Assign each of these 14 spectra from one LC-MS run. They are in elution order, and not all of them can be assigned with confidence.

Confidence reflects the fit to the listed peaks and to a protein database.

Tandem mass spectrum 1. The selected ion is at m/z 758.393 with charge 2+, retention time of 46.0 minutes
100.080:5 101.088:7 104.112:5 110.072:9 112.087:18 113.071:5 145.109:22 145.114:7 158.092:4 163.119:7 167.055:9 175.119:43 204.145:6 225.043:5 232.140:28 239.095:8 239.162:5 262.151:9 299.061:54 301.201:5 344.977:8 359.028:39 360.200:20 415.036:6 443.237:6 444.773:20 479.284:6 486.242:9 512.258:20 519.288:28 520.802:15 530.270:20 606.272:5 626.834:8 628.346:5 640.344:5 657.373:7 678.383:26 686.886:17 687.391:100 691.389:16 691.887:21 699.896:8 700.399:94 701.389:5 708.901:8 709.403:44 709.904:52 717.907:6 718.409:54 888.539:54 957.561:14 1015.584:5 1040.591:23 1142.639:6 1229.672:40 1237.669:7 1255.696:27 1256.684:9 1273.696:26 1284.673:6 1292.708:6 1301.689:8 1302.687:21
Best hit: [iTRAQ4plex]-SQTS[Phospho]PK[iTRAQ4plex]GSLSR (0.99)
Peak assignments: 112.09 imm R-NH3 | 145.11 cleaved tag | 158.09 y1-NH3 | 175.12 y1 | 204.15 a1 | 232.14 b1 | 262.15 y2 | 360.20 b2 | 443.24 b3-H2O | 444.77 y7++ | 479.28 y8-H3PO4++ | 519.29 y5 | 530.27 b4-H3PO4 | 709.40 parent-H3PO4++ | 709.90 parent-H3PO4++ iso1 | 888.54 y7 | 957.56 y8-H3PO4

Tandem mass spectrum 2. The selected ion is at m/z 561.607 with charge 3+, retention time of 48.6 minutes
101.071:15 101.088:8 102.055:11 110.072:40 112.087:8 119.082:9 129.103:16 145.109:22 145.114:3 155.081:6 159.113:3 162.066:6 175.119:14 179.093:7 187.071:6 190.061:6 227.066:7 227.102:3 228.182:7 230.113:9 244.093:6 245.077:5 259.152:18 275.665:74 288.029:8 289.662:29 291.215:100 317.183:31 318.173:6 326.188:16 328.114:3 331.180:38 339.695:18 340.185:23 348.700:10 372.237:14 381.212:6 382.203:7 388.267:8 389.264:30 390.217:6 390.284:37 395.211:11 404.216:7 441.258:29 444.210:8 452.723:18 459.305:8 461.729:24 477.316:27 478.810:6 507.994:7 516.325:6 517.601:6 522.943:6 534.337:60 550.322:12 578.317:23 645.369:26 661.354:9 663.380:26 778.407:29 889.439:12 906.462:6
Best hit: [iTRAQ4plex]-NLS[Phospho]HTQDEGSVK[iTRAQ4plex] (0.99)
Peak assignments: 101.07 imm Q | 102.06 imm E | 110.07 imm H | 145.11 cleaved tag | 187.07 int EG | 227.07 int DE-H2O | 230.11 int TQ | 244.09 int QD | 245.08 int DE | 259.15 b1 | 289.66 b4-H3PO4++ | 291.22 y1 | 340.19 b5-H3PO4++ | 372.24 b2 | 390.28 y2 | 404.22 b6-H3PO4++ | 441.26 b3-H3PO4 | 459.31 y3-H2O | 461.73 b7-H3PO4++ | 477.32 y3 | 516.33 y4-H2O | 534.34 y4 | 578.32 b4-H3PO4 | 645.37 y5-H2O | 663.38 y5 | 778.41 y6 | 889.44 y7-NH3 | 906.46 y7

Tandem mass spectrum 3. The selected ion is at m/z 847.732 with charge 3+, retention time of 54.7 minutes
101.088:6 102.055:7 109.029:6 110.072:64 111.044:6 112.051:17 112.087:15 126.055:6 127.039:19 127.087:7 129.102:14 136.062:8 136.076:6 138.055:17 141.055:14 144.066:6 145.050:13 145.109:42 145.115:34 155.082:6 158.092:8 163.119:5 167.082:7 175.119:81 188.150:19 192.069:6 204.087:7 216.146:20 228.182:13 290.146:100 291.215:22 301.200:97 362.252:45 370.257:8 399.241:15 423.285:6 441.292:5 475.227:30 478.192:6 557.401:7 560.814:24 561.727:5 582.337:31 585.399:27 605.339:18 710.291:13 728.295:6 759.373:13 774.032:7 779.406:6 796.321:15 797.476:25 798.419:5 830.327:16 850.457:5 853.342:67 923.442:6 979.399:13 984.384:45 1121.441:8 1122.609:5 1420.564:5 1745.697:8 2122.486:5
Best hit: [iTRAQ4plex]-APK[iTRAQ4plex]PDGPGGGPGGSHMGGNYGDDR (0.90)
Peak assignments: 110.07 imm H | 112.09 imm R-NH3 | 127.09 int GP-CO | 136.08 imm Y | 145.11 cleaved tag | 155.08 int GP | 158.09 y1-NH3 | 175.12 y1 | 188.15 a1 | 216.15 b1 | 290.15 y2 | 370.26 int PK[iTRAQ4plex] | 399.24 b5++ | 557.40 a3 | 582.34 int PK[iTRAQ4plex]PD | 585.40 b3 | 710.29 y14++ | 779.41 b15++ | 796.32 y7 | 797.48 b5 | 853.34 y8 | 984.38 y9 | 1121.44 y10 | 1122.61 b10

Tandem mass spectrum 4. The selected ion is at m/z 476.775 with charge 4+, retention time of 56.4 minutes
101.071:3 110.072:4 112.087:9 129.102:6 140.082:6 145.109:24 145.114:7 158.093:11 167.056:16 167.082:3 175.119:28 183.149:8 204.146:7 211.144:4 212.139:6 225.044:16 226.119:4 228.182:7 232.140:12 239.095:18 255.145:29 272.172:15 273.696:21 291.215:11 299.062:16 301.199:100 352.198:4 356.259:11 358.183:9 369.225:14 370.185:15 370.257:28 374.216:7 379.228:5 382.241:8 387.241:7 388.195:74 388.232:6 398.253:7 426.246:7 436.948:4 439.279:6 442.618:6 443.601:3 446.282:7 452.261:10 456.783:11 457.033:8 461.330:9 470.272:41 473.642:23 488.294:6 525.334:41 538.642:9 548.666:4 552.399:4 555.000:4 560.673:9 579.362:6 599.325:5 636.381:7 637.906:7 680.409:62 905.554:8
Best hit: [iTRAQ4plex]-SSS[Phospho]PK[iTRAQ4plex]PK[iTRAQ4plex]PLPTPR (0.65) / [iTRAQ4plex]-SS[Phospho]SPK[iTRAQ4plex]PK[iTRAQ4plex]PLPTPR (0.30)
Peak assignments (first sequence): 112.09 imm R-NH3 | 145.11 cleaved tag | 158.09 y1-NH3 | 175.12 y1 | 183.15 int PL-CO | 204.15 a1 | 211.14 int PL | 232.14 b1 | 255.15 y2-NH3 | 272.17 y2 | 370.26 int PK[iTRAQ4plex] | 379.23 b5-H3PO4++ | 388.20 b3-H3PO4 | 452.26 y4-H2O | 470.27 y4 | 473.64 y10+++ | 525.33 y8++ | 680.41 y6

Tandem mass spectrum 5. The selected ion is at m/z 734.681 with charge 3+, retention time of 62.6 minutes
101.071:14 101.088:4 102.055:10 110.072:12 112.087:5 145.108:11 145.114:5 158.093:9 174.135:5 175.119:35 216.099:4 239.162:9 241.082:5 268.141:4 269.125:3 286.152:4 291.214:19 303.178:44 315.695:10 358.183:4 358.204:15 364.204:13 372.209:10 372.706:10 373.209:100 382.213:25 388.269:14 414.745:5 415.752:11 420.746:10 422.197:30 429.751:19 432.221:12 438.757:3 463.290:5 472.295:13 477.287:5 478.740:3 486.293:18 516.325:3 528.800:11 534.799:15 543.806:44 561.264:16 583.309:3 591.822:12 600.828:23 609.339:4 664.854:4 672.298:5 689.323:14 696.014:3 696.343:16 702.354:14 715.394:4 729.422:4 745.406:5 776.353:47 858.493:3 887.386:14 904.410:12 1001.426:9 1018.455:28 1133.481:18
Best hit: [iTRAQ4plex]-GSS[Phospho]K[iTRAQ4plex]DLLDNQSQEEQR (0.50) / [iTRAQ4plex]-GS[Phospho]SK[iTRAQ4plex]DLLDNQSQEEQR (0.50)
Peak assignments (first sequence): 101.07 imm Q | 102.06 imm E | 112.09 imm R-NH3 | 145.11 cleaved tag | 158.09 y1-NH3 | 174.14 a1 | 175.12 y1 | 216.10 int QS | 286.15 y2-NH3 | 303.18 y2 | 315.70 b4-H3PO4++ | 358.18 b3-H3PO4 | 373.21 b5-H3PO4++ | 422.20 b5++ | 429.75 b6-H3PO4++ | 432.22 y3 | 478.74 b6++ | 486.29 b7-H3PO4++ | 543.81 b8-H3PO4++ | 561.26 y4 | 600.83 b9-H3PO4++ | 664.85 b10-H3PO4++ | 672.30 y5-NH3 | 689.32 y5 | 745.41 b5-H3PO4 | 776.35 y6 | 858.49 b6-H3PO4 | 887.39 y7-NH3 | 904.41 y7 | 1001.43 y8-NH3 | 1018.46 y8 | 1133.48 y9

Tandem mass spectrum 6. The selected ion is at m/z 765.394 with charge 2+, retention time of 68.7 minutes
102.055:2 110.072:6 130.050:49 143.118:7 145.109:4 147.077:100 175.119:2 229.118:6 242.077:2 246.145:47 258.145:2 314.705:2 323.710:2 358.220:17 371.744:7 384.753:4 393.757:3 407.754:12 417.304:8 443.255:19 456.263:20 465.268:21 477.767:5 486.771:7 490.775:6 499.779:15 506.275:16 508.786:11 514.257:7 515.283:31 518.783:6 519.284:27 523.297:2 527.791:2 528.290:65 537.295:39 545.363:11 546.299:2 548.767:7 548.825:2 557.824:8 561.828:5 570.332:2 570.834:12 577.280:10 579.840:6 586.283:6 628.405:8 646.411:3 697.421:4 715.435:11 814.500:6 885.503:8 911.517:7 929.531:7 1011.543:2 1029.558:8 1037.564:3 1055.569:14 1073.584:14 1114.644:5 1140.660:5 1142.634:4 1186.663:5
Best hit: [iTRAQ4plex]-K[iTRAQ4plex]QTS[Phospho]VDSGIVQ (0.95)
Peak assignments: 130.05 y1-NH3 | 145.11 cleaved tag | 147.08 y1 | 229.12 y2-NH3 | 246.15 y2 | 258.15 int SGI | 407.75 b5-H3PO4++ | 417.30 b1 | 465.27 b6-H3PO4++ | 508.79 b7-H3PO4++ | 514.26 b6++ | 537.30 b8-H3PO4++ | 545.36 b2 | 548.77 b7-H2O++ | 577.28 b8-H2O++ | 586.28 b8++ | 628.41 b3-H2O | 646.41 b3 | 715.44 b4-H3PO4 | 814.50 b5-H3PO4 | 929.53 b6-H3PO4 | 1073.58 b8-H3PO4 | 1186.66 b9-H3PO4

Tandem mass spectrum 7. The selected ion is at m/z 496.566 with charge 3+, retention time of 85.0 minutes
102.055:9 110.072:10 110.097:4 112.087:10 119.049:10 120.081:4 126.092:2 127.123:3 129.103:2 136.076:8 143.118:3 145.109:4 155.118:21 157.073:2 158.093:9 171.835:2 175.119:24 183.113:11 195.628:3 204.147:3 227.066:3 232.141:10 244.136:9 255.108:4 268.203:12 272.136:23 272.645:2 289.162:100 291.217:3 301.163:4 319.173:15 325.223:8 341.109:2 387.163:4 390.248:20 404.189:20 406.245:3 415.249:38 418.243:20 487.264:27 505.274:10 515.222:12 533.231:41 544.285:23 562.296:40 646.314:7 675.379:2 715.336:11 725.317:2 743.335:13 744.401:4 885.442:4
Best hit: [iTRAQ4plex]-SSVSGIS[Phospho]LEDNR (0.99)
Peak assignments: 102.06 imm E | 112.09 imm R-NH3 | 145.11 cleaved tag | 158.09 y1-NH3 | 175.12 y1 | 204.15 a1 | 232.14 b1 | 272.14 y2-NH3 | 289.16 y2 | 301.16 b2-H2O | 319.17 b2 | 387.16 y3-NH3 | 390.25 a3 | 404.19 y3 | 418.24 b3 | 487.26 b4-H2O | 505.27 b4 | 515.22 y4-H2O | 533.23 y4 | 544.29 b5-H2O | 562.30 b5 | 646.31 y5 | 675.38 b6 | 715.34 y6-H3PO4 | 744.40 b7-H3PO4 | 885.44 y8-H3PO4

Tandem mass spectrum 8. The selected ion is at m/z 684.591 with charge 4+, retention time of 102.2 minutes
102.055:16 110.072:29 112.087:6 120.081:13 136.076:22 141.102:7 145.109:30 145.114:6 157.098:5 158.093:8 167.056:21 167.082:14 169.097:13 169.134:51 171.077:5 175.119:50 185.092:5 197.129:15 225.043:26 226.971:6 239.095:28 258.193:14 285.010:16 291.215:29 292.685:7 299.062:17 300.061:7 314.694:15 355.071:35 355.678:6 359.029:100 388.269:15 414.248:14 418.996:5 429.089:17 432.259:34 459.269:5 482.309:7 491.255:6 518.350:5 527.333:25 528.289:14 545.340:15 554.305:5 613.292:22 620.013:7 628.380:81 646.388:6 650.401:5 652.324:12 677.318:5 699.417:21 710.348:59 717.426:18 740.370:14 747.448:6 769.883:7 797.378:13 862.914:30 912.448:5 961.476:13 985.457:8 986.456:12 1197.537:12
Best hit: [iTRAQ4plex]-LSSLTAPVGEK[iTRAQ4plex]S[Phospho]PDSTSPSYSTR (0.99)
Peak assignments: 102.06 imm E | 112.09 imm R-NH3 | 136.08 imm Y | 141.10 int AP-CO | 145.11 cleaved tag | 157.10 int VG | 158.09 y1-NH3 | 167.08 int SP-H2O | 169.10 int AP | 169.13 int PV-CO | 175.12 y1 | 185.09 int SP | 197.13 int PV | 258.19 b1 | 355.68 y6++ | 414.25 b3-H2O | 432.26 b3 | 459.27 int GEK[iTRAQ4plex] | 527.33 b4-H2O | 545.34 b4 | 613.29 y5 | 628.38 b5-H2O | 646.39 b5 | 699.42 b6-H2O | 710.35 y6 | 717.43 b6 | 769.88 y13-H3PO4++ | 797.38 y7 | 862.91 y15-H3PO4++ | 912.45 y16-H3PO4++ | 961.48 b16-NH3++ | 985.46 y9 | 1197.54 y11

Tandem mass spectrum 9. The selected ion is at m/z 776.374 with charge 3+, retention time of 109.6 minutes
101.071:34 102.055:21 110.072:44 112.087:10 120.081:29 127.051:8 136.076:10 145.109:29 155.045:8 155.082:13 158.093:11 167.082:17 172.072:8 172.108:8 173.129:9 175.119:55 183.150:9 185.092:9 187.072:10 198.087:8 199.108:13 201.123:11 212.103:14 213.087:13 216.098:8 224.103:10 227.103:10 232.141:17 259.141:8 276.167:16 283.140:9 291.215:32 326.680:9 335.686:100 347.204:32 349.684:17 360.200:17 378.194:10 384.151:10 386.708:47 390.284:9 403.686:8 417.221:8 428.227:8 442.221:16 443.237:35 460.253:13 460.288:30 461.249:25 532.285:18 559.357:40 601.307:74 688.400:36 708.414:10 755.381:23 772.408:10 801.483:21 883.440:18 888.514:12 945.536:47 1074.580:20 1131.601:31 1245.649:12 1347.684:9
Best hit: [iTRAQ4plex]-SQTAS[Phospho]PGQTNGEGSLEVLATR (0.99)
Peak assignments: 101.07 imm Q | 102.06 imm E | 112.09 imm R-NH3 | 145.11 cleaved tag | 155.08 int PG | 158.09 y1-NH3 | 172.07 int NG | 173.13 int SL-CO | 175.12 y1 | 187.07 int GE | 198.09 int TN-H2O | 201.12 int SL | 216.10 int TN | 232.14 b1 | 259.14 y2-NH3 | 276.17 y2 | 283.14 int PGQ | 347.20 y3 | 360.20 b2 | 443.24 b3-H2O | 460.29 y4 | 461.25 b3 | 532.29 b4 | 559.36 y5 | 601.31 b5-H3PO4 | 688.40 y6 | 755.38 b7-H3PO4 | 801.48 y7 | 883.44 b8-H3PO4 | 888.51 y8 | 945.54 y9 | 1074.58 y10 | 1131.60 y11 | 1245.65 y12

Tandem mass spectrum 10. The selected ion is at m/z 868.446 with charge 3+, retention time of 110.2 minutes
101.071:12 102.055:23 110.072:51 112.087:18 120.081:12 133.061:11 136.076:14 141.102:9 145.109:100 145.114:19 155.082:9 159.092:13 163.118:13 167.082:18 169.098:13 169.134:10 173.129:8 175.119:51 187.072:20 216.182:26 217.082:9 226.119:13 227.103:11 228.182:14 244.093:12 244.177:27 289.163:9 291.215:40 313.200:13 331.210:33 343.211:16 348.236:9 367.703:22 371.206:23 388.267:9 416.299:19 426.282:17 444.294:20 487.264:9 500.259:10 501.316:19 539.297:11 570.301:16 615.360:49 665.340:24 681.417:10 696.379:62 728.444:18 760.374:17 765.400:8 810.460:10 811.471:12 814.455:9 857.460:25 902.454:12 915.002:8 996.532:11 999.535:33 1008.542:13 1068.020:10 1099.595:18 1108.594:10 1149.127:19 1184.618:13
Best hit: [iTRAQ4plex]-VSIGNITLSPAVSRHS[Phospho]PVQM[Oxidation]NR (0.50) / [iTRAQ4plex]-VSIGNITLS[Phospho]PAVSRHSPVQM[Oxidation]NR (0.15) / [iTRAQ4plex]-VSIGNIT[Phospho]LSPAVSRHSPVQM[Oxidation]NR (0.10) / [iTRAQ4plex]-VSIGNITLSPAVS[Phospho]RHSPVQM[Oxidation]NR (0.10)
Peak assignments (first sequence): 101.07 imm Q | 110.07 imm H | 112.09 imm R-NH3 | 145.11 cleaved tag | 175.12 y1 | 216.18 a1 | 244.18 b1 | 289.16 y2 | 313.20 b2-H2O | 331.21 b2 | 343.21 int VSR | 416.30 a3 | 426.28 b3-H2O | 444.29 b3 | 500.26 y4-CH4SO | 501.32 b4 | 615.36 b5 | 696.38 y6-CH4SO | 728.44 b6 | 760.37 y6

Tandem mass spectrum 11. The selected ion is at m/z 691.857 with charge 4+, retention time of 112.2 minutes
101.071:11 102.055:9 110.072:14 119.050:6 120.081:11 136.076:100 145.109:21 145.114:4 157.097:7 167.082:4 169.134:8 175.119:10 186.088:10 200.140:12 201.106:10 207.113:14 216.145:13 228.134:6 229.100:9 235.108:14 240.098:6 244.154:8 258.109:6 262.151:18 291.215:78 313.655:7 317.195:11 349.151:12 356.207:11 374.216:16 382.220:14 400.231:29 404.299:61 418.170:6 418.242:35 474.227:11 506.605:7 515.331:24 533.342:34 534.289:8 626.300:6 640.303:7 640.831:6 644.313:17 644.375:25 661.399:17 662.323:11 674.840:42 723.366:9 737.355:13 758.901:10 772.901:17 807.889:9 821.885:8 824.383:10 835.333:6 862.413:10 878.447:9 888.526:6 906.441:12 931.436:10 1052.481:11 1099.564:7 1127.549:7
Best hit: [iTRAQ4plex]-ATTPPNQGRPDS[Phospho]PVYANLQELK[iTRAQ4plex] (0.99)
Peak assignments: 101.07 imm Q | 102.06 imm E | 136.08 imm Y | 145.11 cleaved tag | 186.09 int QG | 200.14 int NL-CO | 207.11 int YA-CO | 216.15 b1 | 228.13 int NL | 235.11 int YA | 240.10 int QE-H2O | 258.11 int QE | 291.22 y1 | 317.20 b2 | 349.15 int YAN | 400.23 b3-H2O | 404.30 y2 | 418.24 b3 | 515.33 y3-H2O | 533.34 y3 | 534.29 b9++ | 644.38 y4-NH3 | 661.40 y4 | 674.84 b12-H3PO4++ | 723.37 b13-H3PO4++ | 772.90 b14-H3PO4++ | 821.89 b14++ | 888.53 y6

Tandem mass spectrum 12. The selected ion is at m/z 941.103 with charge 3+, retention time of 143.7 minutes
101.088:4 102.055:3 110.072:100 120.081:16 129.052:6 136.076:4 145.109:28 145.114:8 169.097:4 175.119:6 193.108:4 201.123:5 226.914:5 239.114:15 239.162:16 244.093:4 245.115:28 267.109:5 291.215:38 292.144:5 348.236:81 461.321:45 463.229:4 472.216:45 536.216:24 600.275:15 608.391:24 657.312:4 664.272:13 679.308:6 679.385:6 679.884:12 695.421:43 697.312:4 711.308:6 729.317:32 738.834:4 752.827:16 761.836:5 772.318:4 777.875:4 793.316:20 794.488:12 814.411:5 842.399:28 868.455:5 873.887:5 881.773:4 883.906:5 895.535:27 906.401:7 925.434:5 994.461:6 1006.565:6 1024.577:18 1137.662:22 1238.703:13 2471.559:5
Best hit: [iTRAQ4plex]-M[Oxidation]EDQELM[Oxidation]S[Phospho]PEHTLETVSFLGK[iTRAQ4plex] (0.95)
Peak assignments: 102.06 imm E | 110.07 imm H | 120.08 imm F | 145.11 cleaved tag | 201.12 int TV | 239.11 int HT | 244.09 int DQ | 267.11 int EH | 291.22 y1 | 292.14 b1 | 348.24 y2 | 461.32 y3 | 472.22 b3-CH4SO | 536.22 b3 | 600.28 b4-CH4SO | 608.39 y4 | 664.27 b4 | 679.39 y11-H2O++ | 695.42 y5 | 729.32 b5-CH4SO | 793.32 b5 | 794.49 y6 | 842.40 b6-CH4SO | 895.54 y7 | 906.40 b6 | 1006.57 y8-H2O | 1024.58 y8 | 1137.66 y9 | 1238.70 y10

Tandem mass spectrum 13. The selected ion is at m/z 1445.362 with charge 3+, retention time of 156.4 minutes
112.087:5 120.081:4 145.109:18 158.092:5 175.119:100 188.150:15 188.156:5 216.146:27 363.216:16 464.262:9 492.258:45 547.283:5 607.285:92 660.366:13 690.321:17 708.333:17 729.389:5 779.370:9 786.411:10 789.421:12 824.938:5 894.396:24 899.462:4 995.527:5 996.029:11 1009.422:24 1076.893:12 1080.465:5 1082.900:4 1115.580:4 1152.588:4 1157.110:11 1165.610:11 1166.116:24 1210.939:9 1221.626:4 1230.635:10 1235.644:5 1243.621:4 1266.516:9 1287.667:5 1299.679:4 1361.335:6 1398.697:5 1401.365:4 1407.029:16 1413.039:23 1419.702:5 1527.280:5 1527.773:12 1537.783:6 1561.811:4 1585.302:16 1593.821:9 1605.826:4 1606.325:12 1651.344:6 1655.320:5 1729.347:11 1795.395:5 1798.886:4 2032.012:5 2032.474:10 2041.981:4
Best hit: [iTRAQ4plex]-AFEDTADDAGELIEERPPFPAATAPLAQPERGS[Phospho]LGSLDR (0.90)
Peak assignments: 112.09 imm R-NH3 | 120.08 imm F | 145.11 cleaved tag | 158.09 y1-NH3 | 175.12 y1 | 188.15 a1 | 216.15 b1 | 363.22 b2 | 464.26 a3 | 492.26 b3 | 547.28 y5 | 607.29 b4 | 660.37 y6 | 690.32 b5-H2O | 708.33 b5 | 729.39 y7-H3PO4 | 779.37 b6 | 786.41 y8-H3PO4 | 789.42 y15-H3PO4++ | 824.94 y16-H3PO4++ | 894.40 b7 | 1009.42 b8 | 1080.47 b9 | 1165.61 y23-H3PO4++ | 1166.12 y23-H3PO4++ iso1 | 1266.52 b11

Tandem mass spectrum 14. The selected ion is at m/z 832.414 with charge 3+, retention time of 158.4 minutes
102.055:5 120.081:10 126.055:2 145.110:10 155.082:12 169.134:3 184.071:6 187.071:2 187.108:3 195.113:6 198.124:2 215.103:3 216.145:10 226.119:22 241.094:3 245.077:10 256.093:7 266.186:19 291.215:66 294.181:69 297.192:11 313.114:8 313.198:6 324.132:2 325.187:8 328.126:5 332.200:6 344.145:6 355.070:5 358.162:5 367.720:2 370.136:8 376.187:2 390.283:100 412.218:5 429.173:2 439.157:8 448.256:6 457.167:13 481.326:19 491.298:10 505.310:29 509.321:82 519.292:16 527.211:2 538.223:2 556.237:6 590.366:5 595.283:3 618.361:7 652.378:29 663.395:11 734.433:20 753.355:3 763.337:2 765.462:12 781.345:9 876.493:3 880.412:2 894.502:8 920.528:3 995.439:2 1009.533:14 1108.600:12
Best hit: [iTRAQ4plex]-APPVPGAVSGGS[Phospho]GEVDELFDVK[iTRAQ4plex] (0.80) / [iTRAQ4plex]-APPVPGAVS[Phospho]GGSGEVDELFDVK[iTRAQ4plex] (0.20)
Peak assignments (first sequence): 102.06 imm E | 120.08 imm F | 145.11 cleaved tag | 155.08 int PG | 187.07 int GE | 187.11 int VS | 195.11 int PP | 215.10 int VD | 216.15 b1 | 226.12 int PGA | 245.08 int DE | 291.22 y1 | 294.18 int PPV | 313.20 b2 | 325.19 int VPGA | 344.15 int EVD | 358.16 int DEL | 376.19 int LFD | 390.28 y2 | 412.22 int PGAVS | 448.26 int PPVPG | 481.33 a4 | 505.31 y3 | 509.32 b4 | 519.29 int PPVPGA | 652.38 y4 | 663.40 b6 | 734.43 b7 | 765.46 y5 | 876.49 y6-H2O | 894.50 y6 | 920.53 b9 | 1009.53 y7 | 1108.60 y8

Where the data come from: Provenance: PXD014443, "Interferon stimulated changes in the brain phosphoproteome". Biological source: Mus musculus. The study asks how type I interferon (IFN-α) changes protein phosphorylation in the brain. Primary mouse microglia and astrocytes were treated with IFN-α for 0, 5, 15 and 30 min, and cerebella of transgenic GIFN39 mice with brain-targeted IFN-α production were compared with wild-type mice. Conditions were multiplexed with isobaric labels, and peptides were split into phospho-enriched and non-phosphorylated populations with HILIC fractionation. Urea/thiourea lysis, reduction/alkylation, trypsin digestion, 4-plex iTRAQ labelling, phosphopeptide enrichment into single, multi and non-phosphorylated pools, offline HILIC fractionation (10 fractions), DDA on Q Exactive Plus. Conditions of this sample: material: primary astrocytes; extract: singly phosphorylated peptides; fraction: 2. The proteins underwent trypsin digestion.